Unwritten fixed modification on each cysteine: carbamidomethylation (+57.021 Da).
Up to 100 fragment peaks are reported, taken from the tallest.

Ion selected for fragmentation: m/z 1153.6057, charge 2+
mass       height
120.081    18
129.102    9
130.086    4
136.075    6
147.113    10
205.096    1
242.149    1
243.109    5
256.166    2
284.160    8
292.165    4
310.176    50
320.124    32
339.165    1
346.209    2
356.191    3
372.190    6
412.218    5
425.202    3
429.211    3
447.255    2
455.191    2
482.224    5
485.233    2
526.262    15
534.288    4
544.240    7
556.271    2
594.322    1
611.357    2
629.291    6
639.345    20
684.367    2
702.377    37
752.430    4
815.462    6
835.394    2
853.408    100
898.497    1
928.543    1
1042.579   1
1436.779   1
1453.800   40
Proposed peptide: KAWRDGRGAHQ[Deamidated]NIIPASTGAAK
Assignment confidence: favoured
Also possible: KAWRDGRGAHQN[Deamidated]IIPASTGAAK (outside chance)
The site of the modification is ambiguous.
Taxon: Homo sapiens
Observed mass: 2305.197 Da
Fragment annotation for the leading candidate:
* 147.113 = y1
* 346.209 = y4
* 447.255 = y5
* 534.288 = y6
* 702.377 = y8
* 815.462 = y9
* 928.543 = y10
* 1042.579 = y11
* 129.102 = y1-H2O
* 130.086 = y1-NH3
* 684.367 = y8-H2O
* 485.233 = int(PASTGA)

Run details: Source species: Homo sapiens. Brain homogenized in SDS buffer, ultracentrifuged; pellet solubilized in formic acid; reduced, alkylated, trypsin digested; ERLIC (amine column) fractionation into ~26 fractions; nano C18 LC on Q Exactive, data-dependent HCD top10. Sample details: run type: fraction series; material: post-mortem brain tissue; clinical group: dementia; fraction: ERLIC fraction 07. Proteins were subjected to digestion with trypsin. Note that fragmentation was by HCD.